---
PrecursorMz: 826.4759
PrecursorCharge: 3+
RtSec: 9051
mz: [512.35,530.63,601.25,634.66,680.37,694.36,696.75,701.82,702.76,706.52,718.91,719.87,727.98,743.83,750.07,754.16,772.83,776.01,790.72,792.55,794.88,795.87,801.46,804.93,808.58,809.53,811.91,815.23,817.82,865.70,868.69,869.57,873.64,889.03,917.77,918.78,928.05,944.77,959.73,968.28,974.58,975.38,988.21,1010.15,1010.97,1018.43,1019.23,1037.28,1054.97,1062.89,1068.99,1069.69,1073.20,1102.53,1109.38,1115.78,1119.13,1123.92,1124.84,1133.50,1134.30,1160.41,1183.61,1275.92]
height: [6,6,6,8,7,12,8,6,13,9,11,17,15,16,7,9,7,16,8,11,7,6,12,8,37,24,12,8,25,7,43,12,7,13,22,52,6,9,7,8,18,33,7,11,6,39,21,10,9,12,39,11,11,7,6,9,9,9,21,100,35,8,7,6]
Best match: LVETSLVNAIGISVAHTALN[+0.9840]LNVK (0.50); LVETSLVNAIGISVAHTALNLN[+0.9840]VK (0.35); something else (0.15)
Observed mass: 2476.406 Da
Annotation under the best match: 634.66 = y12^2 | 719.87 = y14^2 | 776.01 = y15^2 | 811.91 = y16^2 | 868.69 = y17^2 | 873.64 = y8 | 889.03 = b18^2 | 974.58 = y19^2 | 1018.43 = y20^2 | 1068.99 = y21^2 | 1133.50 = y22^2

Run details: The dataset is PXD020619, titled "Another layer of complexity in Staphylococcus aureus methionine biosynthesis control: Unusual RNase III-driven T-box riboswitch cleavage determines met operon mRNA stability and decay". The origin of the sample is Staphylococcus aureus subsp. aureus str. Newman. Proteolytic enzyme: trypsin. Fragmentation used: CID. Fragment tolerance: 0.5 m/z.